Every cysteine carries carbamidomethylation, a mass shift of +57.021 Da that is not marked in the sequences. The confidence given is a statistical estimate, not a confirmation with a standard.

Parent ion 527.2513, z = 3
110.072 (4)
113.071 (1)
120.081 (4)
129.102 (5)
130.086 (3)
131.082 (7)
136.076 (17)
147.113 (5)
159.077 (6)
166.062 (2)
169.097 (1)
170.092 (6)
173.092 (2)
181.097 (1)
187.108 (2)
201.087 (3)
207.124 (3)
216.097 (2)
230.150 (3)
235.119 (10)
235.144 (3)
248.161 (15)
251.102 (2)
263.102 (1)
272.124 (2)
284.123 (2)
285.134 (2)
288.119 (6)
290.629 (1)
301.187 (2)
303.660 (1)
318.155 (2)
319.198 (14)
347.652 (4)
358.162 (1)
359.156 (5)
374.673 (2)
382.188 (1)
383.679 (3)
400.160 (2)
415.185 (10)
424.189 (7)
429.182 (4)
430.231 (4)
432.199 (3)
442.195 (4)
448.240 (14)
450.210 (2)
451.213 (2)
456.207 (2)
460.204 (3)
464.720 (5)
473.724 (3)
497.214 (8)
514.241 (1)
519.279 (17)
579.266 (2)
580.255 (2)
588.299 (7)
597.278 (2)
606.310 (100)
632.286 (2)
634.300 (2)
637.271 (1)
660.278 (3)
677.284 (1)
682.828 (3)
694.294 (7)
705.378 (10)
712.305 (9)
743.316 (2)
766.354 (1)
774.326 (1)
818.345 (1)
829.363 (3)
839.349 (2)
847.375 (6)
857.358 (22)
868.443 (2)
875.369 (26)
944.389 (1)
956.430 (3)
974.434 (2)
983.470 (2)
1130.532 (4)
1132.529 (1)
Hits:
1. GGTPHFDYVSAEATK, 99%
Formula: C70H102N18O24
Matched intensity: 83%
Bond coverage: 12 of 14
Protein match: 6,7-dimethyl-8-ribityllumazine synthase (ribH, O24854)
Location: 85-99
Protein's organism: Helicobacter pylori
Observed mass: 1578.732 Da
Fragment ions:
y6: 606.31
b8: 875.37
b8-H2O: 857.36
y5: 519.28
imm Y: 136.08
y2: 248.16
y3: 319.20
y4: 448.24
PH internal: 235.12
y7: 705.38
b7: 712.31
PHFD internal: 497.21
y6-H2O: 588.30
GT-CO internal: 131.08
b7-H2O: 694.29
GT internal: 159.08
SAE internal: 288.12
a8: 847.38
y1-H2O: 129.10
SAEA internal: 359.16
y1: 147.11
y4-H2O: 430.23
b7-H2O++: 347.65
y10: 1130.53
b8-H2O++: 429.18
imm F: 120.08
imm H: 110.07
y2-H2O: 230.15
AE internal: 201.09
PH-CO internal: 207.12
PHFDY internal: 660.28
y12++: 682.83
b9-H2O: 956.43
y1-NH3: 130.09
b5-H2O: 432.20
y8: 868.44
y11++: 634.30
b3: 216.10
HFD internal: 400.16
AT internal: 173.09
y9: 983.47
b9: 974.43
y3-H2O: 301.19
AEA internal: 272.12
b6-H2O: 579.27
HF internal: 285.13
b6: 597.28
VS internal: 187.11
b5: 450.21
VS-H2O internal: 169.10
FD internal: 263.10
PHF internal: 382.19
y6++: 303.66

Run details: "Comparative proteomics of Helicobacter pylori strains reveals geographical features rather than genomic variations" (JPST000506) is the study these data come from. The proteins were cleaved with trypsin.